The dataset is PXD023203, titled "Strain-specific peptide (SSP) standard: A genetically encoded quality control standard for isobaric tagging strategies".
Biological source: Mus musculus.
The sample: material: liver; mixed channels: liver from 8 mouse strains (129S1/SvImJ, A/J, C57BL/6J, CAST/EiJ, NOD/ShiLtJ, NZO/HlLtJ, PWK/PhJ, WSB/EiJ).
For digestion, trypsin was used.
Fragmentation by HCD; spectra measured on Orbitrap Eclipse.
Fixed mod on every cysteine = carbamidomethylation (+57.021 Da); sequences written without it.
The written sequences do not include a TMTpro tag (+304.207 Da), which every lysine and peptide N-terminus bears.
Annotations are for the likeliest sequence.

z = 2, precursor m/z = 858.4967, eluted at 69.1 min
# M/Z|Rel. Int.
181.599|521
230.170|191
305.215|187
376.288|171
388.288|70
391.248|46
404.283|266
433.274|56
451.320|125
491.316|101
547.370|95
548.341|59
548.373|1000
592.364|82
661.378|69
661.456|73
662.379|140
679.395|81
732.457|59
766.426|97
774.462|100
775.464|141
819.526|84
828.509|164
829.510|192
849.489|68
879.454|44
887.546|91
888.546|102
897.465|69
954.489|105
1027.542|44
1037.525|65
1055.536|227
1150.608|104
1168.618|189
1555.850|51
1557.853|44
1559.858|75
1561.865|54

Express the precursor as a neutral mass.
1714.979 Da, found by subtracting 1.00728 from the m/z and multiplying the difference by 2.

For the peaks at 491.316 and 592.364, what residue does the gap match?
Measured gap 101.048 versus residue mass 101.048: a match to threonine (T).

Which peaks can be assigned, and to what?
y1 = 451.32; y2 = 548.37; y3 = 661.46; y5 = 819.53; b1 = 404.28; b2 = 491.32; b3 = 592.36; b4 = 679.40; b5 = 766.43; b6 = 897.47; b7 = 954.49; b8 = 1055.54; b9 = 1168.62; b4-H2O = 661.38; b6-H2O = 879.45; b8-H2O = 1037.53; b9-H2O = 1150.61; a1 = 376.29; a8 = 1027.54; precursor-H2O^2 = 849.49; intact tag = 305.22

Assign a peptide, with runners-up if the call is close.
VSTSSMGTLPK (near certain, 99%)